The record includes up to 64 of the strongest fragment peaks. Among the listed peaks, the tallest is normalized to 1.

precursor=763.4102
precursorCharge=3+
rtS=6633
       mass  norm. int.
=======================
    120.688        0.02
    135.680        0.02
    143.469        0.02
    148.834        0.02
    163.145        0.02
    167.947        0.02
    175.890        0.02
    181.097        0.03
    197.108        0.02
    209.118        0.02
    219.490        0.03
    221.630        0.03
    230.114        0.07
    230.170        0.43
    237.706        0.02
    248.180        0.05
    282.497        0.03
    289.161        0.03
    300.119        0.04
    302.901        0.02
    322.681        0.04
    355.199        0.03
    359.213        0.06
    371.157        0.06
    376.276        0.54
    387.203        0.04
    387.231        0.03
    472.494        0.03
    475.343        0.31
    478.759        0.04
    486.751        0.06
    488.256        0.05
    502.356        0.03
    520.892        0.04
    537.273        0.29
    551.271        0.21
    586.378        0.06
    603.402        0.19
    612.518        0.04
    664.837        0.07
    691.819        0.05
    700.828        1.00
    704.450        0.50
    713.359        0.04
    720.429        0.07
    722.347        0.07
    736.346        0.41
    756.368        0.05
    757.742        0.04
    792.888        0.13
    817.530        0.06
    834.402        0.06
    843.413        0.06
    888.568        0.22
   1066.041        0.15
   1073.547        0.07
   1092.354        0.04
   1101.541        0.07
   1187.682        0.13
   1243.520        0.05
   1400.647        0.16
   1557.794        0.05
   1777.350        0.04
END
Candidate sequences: {"(tmt)-EEREAQEPSDAITQVK(tmt)": "confident, 99%"}
Chemical formula: C91[13C]8H164N24[15N]2O35
Calculated mass: 2287.2061 Da
Precursor mass error: +1.1 ppm
Matched intensity: 76%
Bonds covered: 12 of 15
Protein: Brefeldin A-inhibited guanine nucleotide-exchange protein 3 (ARFGEF3, Q5TH69)
Position in protein: 952-967
Taxon: Homo sapiens
Order not shown by the fragments: A5-Q6, P8-D10
Peak annotations:
230.114: int(TQ)
230.170: whole tag
300.119: int(PSD)
322.681: b3++
359.213: b1
371.157: int(PSDA)
376.276: y1
387.203: b4++
475.343: y2
486.751: b6++
488.256: b2
551.271: b7++
586.378: y3-NH3
603.402: y3
691.819: b10-H2O++
700.828: b10++
704.450: y4
736.346: b11++
756.368: b4-NH3
792.888: b12++
817.530: y5
834.402: b13-H2O++
843.413: b13++
888.568: y6
1073.547: a7
1101.541: b7
1187.682: y9
1400.647: b10

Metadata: Taxonomy: Homo sapiens. Conditions of this sample: material: lung tissue; clinical group: never-smoker lung adenocarcinoma without EGFR or ALK alteration; extract: tryptic peptides, high-pH reversed-phase fraction, global proteome; fraction: 9. Cleaved with trypsin. Mass spectrometer Q Exactive, fragmentation HCD.